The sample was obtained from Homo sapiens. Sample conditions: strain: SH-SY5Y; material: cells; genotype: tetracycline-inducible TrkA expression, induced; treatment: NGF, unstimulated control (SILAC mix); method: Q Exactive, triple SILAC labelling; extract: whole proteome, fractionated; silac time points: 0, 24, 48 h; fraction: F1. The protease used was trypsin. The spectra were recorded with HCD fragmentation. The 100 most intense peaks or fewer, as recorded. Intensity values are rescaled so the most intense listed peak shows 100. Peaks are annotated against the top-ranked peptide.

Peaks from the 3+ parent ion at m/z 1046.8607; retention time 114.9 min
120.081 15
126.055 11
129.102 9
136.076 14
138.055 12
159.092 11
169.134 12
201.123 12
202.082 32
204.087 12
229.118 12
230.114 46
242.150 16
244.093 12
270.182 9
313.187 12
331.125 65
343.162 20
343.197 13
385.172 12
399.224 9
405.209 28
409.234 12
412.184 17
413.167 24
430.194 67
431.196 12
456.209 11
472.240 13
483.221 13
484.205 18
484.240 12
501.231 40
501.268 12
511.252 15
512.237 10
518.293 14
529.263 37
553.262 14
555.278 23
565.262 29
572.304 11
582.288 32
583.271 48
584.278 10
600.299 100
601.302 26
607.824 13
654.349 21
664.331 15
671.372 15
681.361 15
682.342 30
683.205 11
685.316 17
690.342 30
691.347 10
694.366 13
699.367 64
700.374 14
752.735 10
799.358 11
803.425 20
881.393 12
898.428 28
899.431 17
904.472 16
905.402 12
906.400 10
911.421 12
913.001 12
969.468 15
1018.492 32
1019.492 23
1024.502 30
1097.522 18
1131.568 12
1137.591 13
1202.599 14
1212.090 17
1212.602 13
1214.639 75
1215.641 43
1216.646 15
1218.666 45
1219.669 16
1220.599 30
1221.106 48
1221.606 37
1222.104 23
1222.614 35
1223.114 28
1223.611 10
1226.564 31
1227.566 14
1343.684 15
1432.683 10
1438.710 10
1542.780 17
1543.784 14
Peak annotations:
| m/z | ion |
|---|---|
| 405.21 | y4 |
| 518.29 | y5 +I |
| 690.34 | y7 +GD |
| 803.43 | y8 +L |
| 904.47 | y9 +T |
| 1214.64 | y12 +PVN |
| 607.82 | y12 2+ |
| 1343.68 | y13 +E |
| 1542.78 | y15 +AQ |
| 1220.60 | y24 2+ |
| 202.08 | b2 +SN |
| 331.13 | b3 +E |
| 430.19 | b4 +V |
| 529.26 | b5 +V |
| 600.30 | b6 +A |
| 699.37 | b7 +V |
| 129.10 | y1-H2O |
| 501.27 | y5-NH3 |
| 1212.09 | y24-NH3 2+ |
| 412.18 | b4-H2O |
| 413.17 | b4-NH3 |
| 511.25 | b5-H2O |
| 512.24 | b5-NH3 |
| 582.29 | b6-H2O |
| 583.27 | b6-NH3 |
| 681.36 | b7-H2O |
| 682.34 | b7-NH3 |
| 572.30 | a6 |
| 671.37 | a7 |
| 201.12 | internal TV |
| 229.12 | internal EV |
| 244.09 | internal NE |
| 270.18 | internal VVA |
| 343.16 | internal NEV |
| 399.22 | internal EVVA |
| 431.20 | b4 isotope |
| 584.28 | b6-NH3 isotope |
| 601.30 | b6 isotope |
| 691.35 | y7 isotope |
| 700.37 | b7 isotope |
| 1212.60 | y24-NH3 2+ isotope |
| 1215.64 | y12 isotope |
| 1216.65 | y12 2nd isotope |
| 1221.11 | y24 2+ isotope |
| 1221.61 | y24 2+ 2nd isotope |
| 1222.10 | y24 2+ 3rd isotope |
| 1543.78 | y15 isotope |
Candidate sequences:
#1 SNEVVAVPTN[Deamidated]GTVNNVAQEPVNTLGDISGNK	leaning, 65%
#2 SNEVVAVPTNGTVN[Deamidated]NVAQEPVNTLGDISGNK	doubtful, 15%
#3 SNEVVAVPTNGTVNN[Deamidated]VAQEPVNTLGDISGNK	doubtful, 15%
Precursor neutral mass: 3137.560 Da